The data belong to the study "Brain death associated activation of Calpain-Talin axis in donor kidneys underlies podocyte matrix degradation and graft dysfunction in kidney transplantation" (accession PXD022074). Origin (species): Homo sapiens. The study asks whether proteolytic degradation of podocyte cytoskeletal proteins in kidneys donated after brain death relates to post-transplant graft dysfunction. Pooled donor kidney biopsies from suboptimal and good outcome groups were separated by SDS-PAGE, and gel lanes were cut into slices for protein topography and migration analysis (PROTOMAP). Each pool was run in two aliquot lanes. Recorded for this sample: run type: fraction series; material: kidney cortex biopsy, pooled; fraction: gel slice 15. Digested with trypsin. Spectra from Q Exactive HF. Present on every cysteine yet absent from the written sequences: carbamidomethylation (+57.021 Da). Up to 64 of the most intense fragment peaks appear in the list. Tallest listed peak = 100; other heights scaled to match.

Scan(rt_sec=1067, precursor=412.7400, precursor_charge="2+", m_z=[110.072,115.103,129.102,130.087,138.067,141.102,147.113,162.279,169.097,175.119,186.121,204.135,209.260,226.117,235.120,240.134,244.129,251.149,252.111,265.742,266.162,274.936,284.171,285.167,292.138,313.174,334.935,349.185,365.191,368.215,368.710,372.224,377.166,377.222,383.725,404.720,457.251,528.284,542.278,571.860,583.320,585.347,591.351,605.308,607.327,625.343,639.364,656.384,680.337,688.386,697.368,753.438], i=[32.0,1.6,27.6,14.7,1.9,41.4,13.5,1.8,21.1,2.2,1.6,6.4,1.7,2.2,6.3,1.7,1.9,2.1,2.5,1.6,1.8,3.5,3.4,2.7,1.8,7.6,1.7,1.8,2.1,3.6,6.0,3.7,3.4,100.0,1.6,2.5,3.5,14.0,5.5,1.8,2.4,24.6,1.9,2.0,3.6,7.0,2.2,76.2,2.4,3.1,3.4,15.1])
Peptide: APAGRPGAK - confident
Mods: none
Elemental formula: C35H61N13O10
Bond coverage: 6 of 8
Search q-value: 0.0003
Source protein: S-methylmethionine--homocysteine S-methyltransferase BHMT2 (BHMT2, Q9H2M3)
Species: Homo sapiens
Observed mass: 823.465 Da
Order not shown by the fragments: G4-R5, P6-G7
Ion assignments:
  129.102 y1-H2O
  130.087 y1-NH3
  141.102 a2
  147.113 y1
  169.097 b2
  226.117 internal PAG
  240.134 b3
  285.167 internal AGR
  368.710 y8-NH3++
  372.224 y4
  377.222 y8++
  585.347 y6
  607.327 b7
  656.384 y7
  753.438 y8